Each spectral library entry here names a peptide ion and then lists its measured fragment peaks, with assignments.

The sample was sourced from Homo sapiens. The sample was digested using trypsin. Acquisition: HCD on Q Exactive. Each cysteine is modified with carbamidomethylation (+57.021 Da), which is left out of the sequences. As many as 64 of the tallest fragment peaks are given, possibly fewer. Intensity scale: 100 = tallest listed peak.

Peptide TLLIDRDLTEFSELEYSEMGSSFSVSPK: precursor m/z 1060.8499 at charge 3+
331.197(100) (y3) | 895.450(96) (y9) | 1170.635(64) (b10) | 1011.971(61) | 1242.566(60) (y12) |
1026.491(59) (y10) | 244.165(47) (y2) | 1533.779(45) (b13) | 1317.704(42) (b11) | 1155.532(37) (y11) |
930.476(35) | 1405.612(34) | 838.429(32) (y8) | 215.139(29) (b2) | 120.081(29) (imm F) |
940.545(26) (b8) | 1775.907(25) (b15) | 1041.593(24) (b9) | 517.297(23) (y5) | 751.397(22) (y7) |
758.387(21) (b13-H2O^2) | 1646.865(20) (b14) | 187.144(19) (a2) | 243.134(18) (internal EL) | 147.113(18) (y1) |
136.076(18) (imm Y) | 664.366(17) (y6) | 693.865(16) (b12-H2O^2) | 1404.735(16) (b12) | 600.353(13) |
217.081(13) (internal SE) | 328.222(13) (b3) | 585.821(12) (b10^2) | 1077.556(12) | 129.102(12) (y1-H2O) |
767.392(11) (b13^2) | 362.134(10) | 199.071(10) (internal SE-H2O) | 330.165(9) (internal DLT) | 1148.581(9) |
346.141(9) (internal EFS-H2O) | 130.086(9) (y1-NH3) | 1535.674(9) | 827.458(8) (b7) | 1319.684(8) |
459.208(8) (internal DLTE) | 102.055(8) (imm E) | 824.434(8) (b14^2 13C) | 430.265(8) (y4) | 606.276(7) |
1011.470(7) | 226.155(7) (y2-H2O) | 576.816(7) (b10-H2O^2) | 659.855(7) (b11^2 13C) | 659.355(7) (b11^2) |
702.870(7) (b12^2) | 1224.554(7) (y12-H2O) | 1386.729(7) (b12-H2O) | 823.935(6) (b14^2) | 231.098(6) (internal TE) |
1206.558(6) (b21-H2O^2) | 1137.524(6) (y11-H2O) | 364.149(6) (internal EFS) | 1002.962(5)
Reliability: 0.99